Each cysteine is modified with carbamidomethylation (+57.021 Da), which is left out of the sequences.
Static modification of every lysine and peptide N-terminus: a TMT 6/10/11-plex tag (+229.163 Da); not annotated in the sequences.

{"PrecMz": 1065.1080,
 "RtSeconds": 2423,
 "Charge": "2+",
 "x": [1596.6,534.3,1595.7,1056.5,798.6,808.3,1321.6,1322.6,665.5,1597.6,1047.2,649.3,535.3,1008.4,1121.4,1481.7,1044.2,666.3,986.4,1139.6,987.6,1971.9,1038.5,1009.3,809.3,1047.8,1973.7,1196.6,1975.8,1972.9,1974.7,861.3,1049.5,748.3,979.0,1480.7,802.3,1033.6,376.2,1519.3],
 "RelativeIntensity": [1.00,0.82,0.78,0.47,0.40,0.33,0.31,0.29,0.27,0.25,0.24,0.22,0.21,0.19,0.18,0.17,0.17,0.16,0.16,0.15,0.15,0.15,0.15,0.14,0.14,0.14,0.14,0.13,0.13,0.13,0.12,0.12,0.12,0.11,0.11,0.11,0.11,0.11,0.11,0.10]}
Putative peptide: YSGRDSLIFLVDASK [99%]
PTMs: only the fixed ones; Elemental formula: C91[13C]8H159N21[15N]2O28; Cleavages seen: 6 of 14; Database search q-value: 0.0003; Protein: X-ray repair cross-complementing protein 6 (XRCC6, P12956); Order taken from the database: Y1-D5, S6-F9, A13-S14
Explained peaks:
376.2 → y1
534.3 → y3
535.3 → y3 isotope
649.3 → y4
748.3 → y5
798.6 → b12++
808.3 → b5
809.3 → b5 isotope
861.3 → y6
1008.4 → y7 or b7
1121.4 → b8 or y8
1321.6 → y10
1322.6 → y10 isotope
1480.7 → b11
1595.7 → b12

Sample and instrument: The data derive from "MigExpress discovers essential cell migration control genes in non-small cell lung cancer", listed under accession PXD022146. Sample from Homo sapiens. Proteomes of 54 non-small cell lung cancer cell lines, classed by measured migration speed, were profiled to find genes whose expression differs between fast- and slow-migrating cells. Cell lines were multiplexed with TMT10plex together with a pooled reference, and each plex was fractionated before LC-MS. Urea lysis, in-solution tryptic digestion, SepPAK cleanup, TMT10plex labelling, trimodal mixed-mode fractionation into 32 fractions; DDA multi-notch MS3 on Orbitrap Fusion Lumos, 1 h gradient per fraction. Conditions of this sample: material: cultured cells (cell lysate); medium: RPMI with 10% FBS. Proteins were subjected to digestion with trypsin. Spectra from Orbitrap Fusion Lumos, fragmentation method CID. MS2 resolution: low (0.5 m/z tolerance).